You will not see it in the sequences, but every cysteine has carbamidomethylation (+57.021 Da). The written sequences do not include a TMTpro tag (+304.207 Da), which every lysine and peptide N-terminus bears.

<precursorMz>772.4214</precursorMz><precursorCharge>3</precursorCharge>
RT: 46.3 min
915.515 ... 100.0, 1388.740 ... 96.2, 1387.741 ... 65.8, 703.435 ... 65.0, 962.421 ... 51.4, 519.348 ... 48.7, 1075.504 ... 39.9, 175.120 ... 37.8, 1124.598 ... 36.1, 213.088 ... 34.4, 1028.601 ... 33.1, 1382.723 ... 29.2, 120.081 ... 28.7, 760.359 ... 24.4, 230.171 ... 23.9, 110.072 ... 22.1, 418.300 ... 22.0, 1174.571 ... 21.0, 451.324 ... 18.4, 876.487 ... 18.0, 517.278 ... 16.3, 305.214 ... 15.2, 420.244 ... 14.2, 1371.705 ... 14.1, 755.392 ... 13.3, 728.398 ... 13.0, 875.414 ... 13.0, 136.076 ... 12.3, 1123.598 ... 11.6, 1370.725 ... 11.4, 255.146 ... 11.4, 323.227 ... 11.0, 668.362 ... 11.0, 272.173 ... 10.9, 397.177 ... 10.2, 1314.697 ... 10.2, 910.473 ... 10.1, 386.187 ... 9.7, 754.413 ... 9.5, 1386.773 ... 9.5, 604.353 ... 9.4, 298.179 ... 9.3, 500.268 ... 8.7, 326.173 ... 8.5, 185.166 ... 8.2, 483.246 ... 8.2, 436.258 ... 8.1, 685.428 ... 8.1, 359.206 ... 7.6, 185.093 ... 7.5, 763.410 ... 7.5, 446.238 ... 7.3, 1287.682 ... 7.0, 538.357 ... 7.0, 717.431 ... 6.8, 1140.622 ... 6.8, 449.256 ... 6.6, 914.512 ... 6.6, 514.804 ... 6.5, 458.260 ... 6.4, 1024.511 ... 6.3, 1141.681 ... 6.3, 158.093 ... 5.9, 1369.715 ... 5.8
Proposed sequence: LTPSPDIIVLSDNEASSPR - 99%
Error: +3.6 ppm; Matched intensity: 50%; Cleavages seen: 14 of 18; Source protein: Transcriptional repressor p66-beta (Gatad2b, Q8VHR5); Protein positions: 120-138; Protein's organism: Mus musculus; Neutral mass: 2314.242 Da
Fragment annotation: 158.093 -> y1-NH3, 175.120 -> y1, 185.093 -> PS internal, 213.088 -> PD internal, 255.146 -> y2-NH3, 272.173 -> y2, 305.214 -> whole tag, 326.173 -> PDI internal, 359.206 -> y3, 418.300 -> b1, 446.238 -> y4, 517.278 -> y5, 519.348 -> b2, 685.428 -> b4-H2O, 703.435 -> b4, 760.359 -> y7, 915.515 -> b6, 962.421 -> y9, 1028.601 -> b7, 1075.504 -> y10, 1141.681 -> b8, 1174.571 -> y11, 1382.723 -> y13-H2O

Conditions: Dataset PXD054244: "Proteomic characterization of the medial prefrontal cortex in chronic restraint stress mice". The sample analysed here came from Mus musculus. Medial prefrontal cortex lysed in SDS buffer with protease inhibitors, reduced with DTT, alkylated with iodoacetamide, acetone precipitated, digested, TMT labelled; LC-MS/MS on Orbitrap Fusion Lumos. Sample conditions: material: medial prefrontal cortex. Digestion of the proteins employed trypsin. Note that the instrument was Orbitrap Fusion Lumos.